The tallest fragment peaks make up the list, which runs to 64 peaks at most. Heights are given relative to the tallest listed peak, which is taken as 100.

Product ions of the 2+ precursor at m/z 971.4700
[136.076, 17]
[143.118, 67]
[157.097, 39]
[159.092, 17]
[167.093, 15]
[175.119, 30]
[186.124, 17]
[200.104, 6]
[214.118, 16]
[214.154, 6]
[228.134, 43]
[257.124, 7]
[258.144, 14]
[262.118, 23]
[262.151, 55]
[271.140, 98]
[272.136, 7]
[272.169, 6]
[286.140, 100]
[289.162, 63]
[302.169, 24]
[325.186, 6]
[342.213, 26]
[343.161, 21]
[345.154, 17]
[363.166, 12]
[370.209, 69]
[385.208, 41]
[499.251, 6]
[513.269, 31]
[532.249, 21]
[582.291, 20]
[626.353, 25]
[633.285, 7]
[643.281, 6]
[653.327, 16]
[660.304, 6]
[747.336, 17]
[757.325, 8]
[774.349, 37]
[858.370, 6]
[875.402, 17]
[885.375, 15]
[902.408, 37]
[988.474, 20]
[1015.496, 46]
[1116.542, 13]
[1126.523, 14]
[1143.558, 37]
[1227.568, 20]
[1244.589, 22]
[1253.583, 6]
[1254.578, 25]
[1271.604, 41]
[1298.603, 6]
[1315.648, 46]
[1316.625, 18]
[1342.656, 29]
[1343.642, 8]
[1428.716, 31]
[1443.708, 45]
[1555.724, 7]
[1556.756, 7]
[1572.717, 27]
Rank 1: [+43.0058]-INVETAQQLQNQQDNR
Confidence in the match: highly likely, 90%
Theoretical neutral mass: 1940.9300 Da
Intensity explained: 51%
Organism: Arabidopsis thaliana
Measured neutral mass: 1940.925 Da
Order taken from the database: Q13-D14
Interpreted peaks: y1 (175.119), y2 (289.162), y4 (532.249), y5 (660.304), y6 (774.349), y7 (902.408), y8 (1015.496), y9 (1143.558), y10 (1271.604), y11 (1342.656), y12 (1443.708), b1 (157.097), b2 (271.140), b3 (370.209), b4 (499.251), y2-NH3 (272.136), y5-NH3 (643.281), y6-NH3 (757.325), y7-NH3 (885.375), y9-NH3 (1126.523), y10-NH3 (1254.578), y13-NH3 (1555.724), b5-H2O (582.291), b6-H2O (653.327), a3 (342.213), internal NV-CO (186.124), internal AQ (200.104), internal NV (214.118), internal QQ (257.124), internal NVE (343.161)

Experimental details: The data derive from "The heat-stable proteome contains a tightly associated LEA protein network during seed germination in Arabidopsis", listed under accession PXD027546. The sample was taken from Arabidopsis thaliana. The sample: strain: Col-0; genotype: wild type; extract: heat-stable protein fraction. Digest: trypsin. Data were collected with HCD fragmentation on Q Exactive HF.